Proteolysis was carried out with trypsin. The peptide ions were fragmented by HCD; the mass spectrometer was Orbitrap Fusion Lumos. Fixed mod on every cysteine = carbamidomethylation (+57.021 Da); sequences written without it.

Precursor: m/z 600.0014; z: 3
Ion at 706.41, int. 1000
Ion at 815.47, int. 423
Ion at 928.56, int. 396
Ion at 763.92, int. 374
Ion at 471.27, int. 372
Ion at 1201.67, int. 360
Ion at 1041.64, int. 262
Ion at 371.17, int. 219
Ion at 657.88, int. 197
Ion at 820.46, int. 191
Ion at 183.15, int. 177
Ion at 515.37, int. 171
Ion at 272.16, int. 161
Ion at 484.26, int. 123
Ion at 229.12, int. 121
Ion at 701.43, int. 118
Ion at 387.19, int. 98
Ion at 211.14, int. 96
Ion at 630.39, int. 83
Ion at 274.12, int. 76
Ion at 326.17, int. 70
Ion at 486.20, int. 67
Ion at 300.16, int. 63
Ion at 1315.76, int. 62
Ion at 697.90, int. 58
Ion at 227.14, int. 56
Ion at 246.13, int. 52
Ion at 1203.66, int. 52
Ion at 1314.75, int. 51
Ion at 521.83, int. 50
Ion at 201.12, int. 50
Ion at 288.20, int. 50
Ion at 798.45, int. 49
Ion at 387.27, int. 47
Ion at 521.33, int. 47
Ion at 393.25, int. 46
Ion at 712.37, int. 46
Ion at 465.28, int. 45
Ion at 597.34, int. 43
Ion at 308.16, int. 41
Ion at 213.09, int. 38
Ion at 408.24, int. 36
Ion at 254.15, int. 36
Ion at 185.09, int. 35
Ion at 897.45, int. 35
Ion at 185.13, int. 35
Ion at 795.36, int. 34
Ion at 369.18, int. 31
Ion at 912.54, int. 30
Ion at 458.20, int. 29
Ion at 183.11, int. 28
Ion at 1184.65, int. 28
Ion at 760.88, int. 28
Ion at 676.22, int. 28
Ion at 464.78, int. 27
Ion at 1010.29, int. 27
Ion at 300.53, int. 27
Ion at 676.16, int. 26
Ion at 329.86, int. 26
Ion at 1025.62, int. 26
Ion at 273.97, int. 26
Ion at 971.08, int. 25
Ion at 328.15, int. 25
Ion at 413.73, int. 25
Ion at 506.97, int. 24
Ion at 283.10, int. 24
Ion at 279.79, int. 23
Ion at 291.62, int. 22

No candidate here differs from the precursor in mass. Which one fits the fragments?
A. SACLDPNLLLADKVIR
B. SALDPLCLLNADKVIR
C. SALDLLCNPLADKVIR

B fits best. Looking at matched b and y ions, we get 6 for A, 19 for B and 11 for C.

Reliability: 0.99
Fragment ions: 183.15 is internal PL-28; 185.09 is internal DP-28; 185.13 is internal AL; 201.12 is internal LD-28; 211.14 is internal PL; 213.09 is internal DP; 229.12 is internal LD; 246.13 is internal LC-28; 254.15 is b3-18; 272.16 is b3; 274.12 is internal LC; 288.20 is y2; 300.16 is internal ALD; 326.17 is internal LDP; 369.18 is b4-18; 371.17 is internal PLC; 387.19 is b4; 387.27 is y3; 408.24 is y7^2; 464.78 is y8^2; 484.26 is internal PLCL; 486.20 is internal DPLC; 515.37 is y4; 521.33 is y9^2; 521.83 is y9^2 isotope; 597.34 is internal PLCLL; 630.39 is y5; 657.88 is y11^2; 697.90 is y12-17^2; 701.43 is y6; 706.41 is y12^2; 763.92 is y13^2; 798.45 is y7-17; 815.47 is y7; 820.46 is y14^2; 928.56 is y8; 1041.64 is y9; 1184.65 is y10-17; 1201.67 is y10; 1314.75 is y11; 1315.76 is y11 isotope